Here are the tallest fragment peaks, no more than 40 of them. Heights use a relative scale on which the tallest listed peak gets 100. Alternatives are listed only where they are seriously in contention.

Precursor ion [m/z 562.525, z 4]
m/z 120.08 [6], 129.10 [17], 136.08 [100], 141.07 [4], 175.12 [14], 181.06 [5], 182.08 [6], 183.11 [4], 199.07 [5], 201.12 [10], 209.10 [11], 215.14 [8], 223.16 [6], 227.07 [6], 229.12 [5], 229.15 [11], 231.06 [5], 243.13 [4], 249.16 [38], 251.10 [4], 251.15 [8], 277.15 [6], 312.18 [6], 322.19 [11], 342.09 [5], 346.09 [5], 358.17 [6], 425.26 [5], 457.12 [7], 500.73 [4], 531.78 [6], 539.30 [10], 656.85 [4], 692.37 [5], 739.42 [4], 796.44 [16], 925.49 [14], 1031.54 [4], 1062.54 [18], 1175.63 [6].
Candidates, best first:
1) YLEDDDIAHIHEGSLNIHR: 0.99
Theoretical neutral mass: 2246.0716 Da
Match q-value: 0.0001
Assigned peaks: imm. Y = 136.08, y1 = 175.12, internal-SL-H2O = 183.11, internal-SL = 201.12, internal-AH = 209.10, internal-LE-CO = 215.14, internal-HI-CO = 223.16, internal-DI = 229.12, internal-DD = 231.06, internal-LE = 243.13, a2 = 249.16, internal-HI = 251.15, b2 = 277.15, y2 = 312.18, internal-IAH = 322.19, internal-DDD = 346.09, y3 = 425.26, y9^2 = 531.78, y4 = 539.30, y11^2 = 656.85, y12^2 = 692.37, y6 = 739.42, y7 = 796.44, y8 = 925.49, y9 = 1062.54, y10 = 1175.63

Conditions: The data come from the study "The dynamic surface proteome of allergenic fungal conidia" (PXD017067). The peptides come from proteins digested with trypsin. Instrument = Q Exactive.